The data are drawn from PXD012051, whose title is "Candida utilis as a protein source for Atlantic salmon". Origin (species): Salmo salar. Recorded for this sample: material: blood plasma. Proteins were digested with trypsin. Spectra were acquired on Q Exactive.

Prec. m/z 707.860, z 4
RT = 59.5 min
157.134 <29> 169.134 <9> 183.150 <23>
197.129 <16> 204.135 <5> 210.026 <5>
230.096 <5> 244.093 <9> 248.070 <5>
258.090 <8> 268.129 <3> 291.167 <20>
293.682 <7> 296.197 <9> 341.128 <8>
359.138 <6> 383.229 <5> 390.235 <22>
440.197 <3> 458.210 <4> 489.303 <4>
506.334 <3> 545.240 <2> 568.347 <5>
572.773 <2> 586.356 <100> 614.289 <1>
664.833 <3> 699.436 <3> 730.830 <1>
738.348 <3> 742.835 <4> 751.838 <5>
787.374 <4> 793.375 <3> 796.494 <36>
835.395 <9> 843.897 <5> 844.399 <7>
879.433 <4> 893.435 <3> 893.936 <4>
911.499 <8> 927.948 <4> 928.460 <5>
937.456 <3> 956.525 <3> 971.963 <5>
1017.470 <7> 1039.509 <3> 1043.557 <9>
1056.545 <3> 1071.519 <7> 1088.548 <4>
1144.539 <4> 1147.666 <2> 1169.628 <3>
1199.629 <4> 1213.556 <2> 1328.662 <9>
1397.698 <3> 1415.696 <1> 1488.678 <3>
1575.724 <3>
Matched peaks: 204.135 (y2) | 291.167 (y3) | 390.235 (y4) | 489.303 (y5) | 586.356 (y6) | 293.682 (y6++) | 699.436 (y7) | 796.494 (y8) | 956.525 (y9) | 1043.557 (y10) | 844.399 (y22+++) | 911.499 (b8) | 1071.519 (b9) | 1199.629 (b10) | 1328.662 (b11) | 664.833 (b11++) | 793.375 (b13++) | 843.897 (b14++) | 893.435 (b15++) | 568.347 (y6-H2O) | 835.395 (b14-NH3++) | 927.948 (b16-H2O++) | 157.134 (a2) | 169.134 (PV-CO internal) | 197.129 (PV internal) | 230.096 (PC[Carbamidomethyl]-CO internal) | 248.070 (SC[Carbamidomethyl] internal) | 258.090 (PC[Carbamidomethyl] internal) | 296.197 (PVV internal) | 341.128 (PC[Carbamidomethyl]T-H2O internal) | 359.138 (PC[Carbamidomethyl]T internal) | 383.229 (PVVS internal) | 458.210 (PC[Carbamidomethyl]TV internal) | 506.334 (PIPVV internal) | 545.240 (PC[Carbamidomethyl]TVS internal) | 893.936 (b15++ M+1)
What it could be: {"AILAQREEC[Carbamidomethyl]KEPC[Carbamidomethyl]TVSC[Carbamidomethyl]PIPVVSGK": "99%"}
Calculated monoisotopic mass: 2827.4031 Da; Bond coverage: 16 of 24; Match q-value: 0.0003; Taxon: Salmo salar; Measured neutral mass: 2827.411 Da